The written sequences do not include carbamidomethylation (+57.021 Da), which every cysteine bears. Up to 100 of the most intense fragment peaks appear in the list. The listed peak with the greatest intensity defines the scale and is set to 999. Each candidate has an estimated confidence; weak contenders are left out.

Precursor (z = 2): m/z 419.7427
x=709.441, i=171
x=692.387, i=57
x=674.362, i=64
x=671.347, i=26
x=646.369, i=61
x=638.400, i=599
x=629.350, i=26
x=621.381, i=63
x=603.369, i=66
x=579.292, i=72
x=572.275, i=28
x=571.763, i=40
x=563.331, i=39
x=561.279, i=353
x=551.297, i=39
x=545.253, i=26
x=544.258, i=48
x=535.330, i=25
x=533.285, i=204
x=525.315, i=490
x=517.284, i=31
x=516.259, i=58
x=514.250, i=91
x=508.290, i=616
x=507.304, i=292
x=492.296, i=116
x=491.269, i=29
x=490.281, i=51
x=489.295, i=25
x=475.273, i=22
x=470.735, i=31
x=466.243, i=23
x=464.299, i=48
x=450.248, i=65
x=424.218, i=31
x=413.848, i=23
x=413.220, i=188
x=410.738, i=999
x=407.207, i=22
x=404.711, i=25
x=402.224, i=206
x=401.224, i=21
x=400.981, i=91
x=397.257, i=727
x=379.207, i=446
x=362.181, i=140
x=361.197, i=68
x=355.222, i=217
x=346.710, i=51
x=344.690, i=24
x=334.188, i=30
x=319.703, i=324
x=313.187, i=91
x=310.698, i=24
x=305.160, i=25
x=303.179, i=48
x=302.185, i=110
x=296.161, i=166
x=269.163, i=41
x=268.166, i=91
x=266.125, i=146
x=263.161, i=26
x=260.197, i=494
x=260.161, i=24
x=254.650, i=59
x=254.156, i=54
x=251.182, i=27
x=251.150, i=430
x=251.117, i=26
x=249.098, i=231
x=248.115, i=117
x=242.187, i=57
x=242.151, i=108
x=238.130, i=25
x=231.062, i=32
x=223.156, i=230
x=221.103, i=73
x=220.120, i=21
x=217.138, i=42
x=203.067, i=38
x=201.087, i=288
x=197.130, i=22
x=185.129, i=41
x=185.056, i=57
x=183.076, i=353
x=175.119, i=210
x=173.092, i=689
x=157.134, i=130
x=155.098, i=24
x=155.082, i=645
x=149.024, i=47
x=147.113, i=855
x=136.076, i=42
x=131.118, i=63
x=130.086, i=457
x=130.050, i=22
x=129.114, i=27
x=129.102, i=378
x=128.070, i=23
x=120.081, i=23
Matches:
1. EALQHIK (secure, 99%)
Modifications: none
Formula: C37H63N11O11
Calculated mass: 837.4709 Da
Matched intensity: 72%
Protein's organism: Dicentrarchus labrax
Neutral mass: 837.471 Da
Peak identities: 147.113 (y1); 260.197 (y2); 397.257 (y3); 525.315 (y4); 263.161 (y4^2+); 638.400 (y5); 319.703 (y5^2+); 709.441 (y6); 355.222 (y6^2+); 201.087 (b2); 579.292 (b5); 129.102 (y1-18); 130.086 (y1-17); 242.187 (y2-18); 507.304 (y4-18); 508.290 (y4-17); 254.650 (y4-17^2+); 346.710 (y6-17^2+); 183.076 (b2-18); 296.161 (b3-18); 424.218 (b4-18); 561.279 (b5-18); 674.362 (b6-18); 173.092 (a2); 551.297 (a5); 410.738 (parent-18^2+); 157.134 (int AL-28); 185.129 (int AL); 223.156 (int HI-28); 238.130 (int QH-28); 242.151 (int LQ); 251.150 (int HI); 266.125 (int QH); 313.187 (int ALQ); 379.207 (int LQH); 450.248 (int ALQH); 492.296 (int LQHI)

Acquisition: The sample was prepared from Dicentrarchus labrax. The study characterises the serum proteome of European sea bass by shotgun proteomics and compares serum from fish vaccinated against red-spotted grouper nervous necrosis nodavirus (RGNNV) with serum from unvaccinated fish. Conditions of this sample: material: blood serum. Enzymatic digestion was performed using trypsin. These spectra were measured on Orbitrap Exploris 480.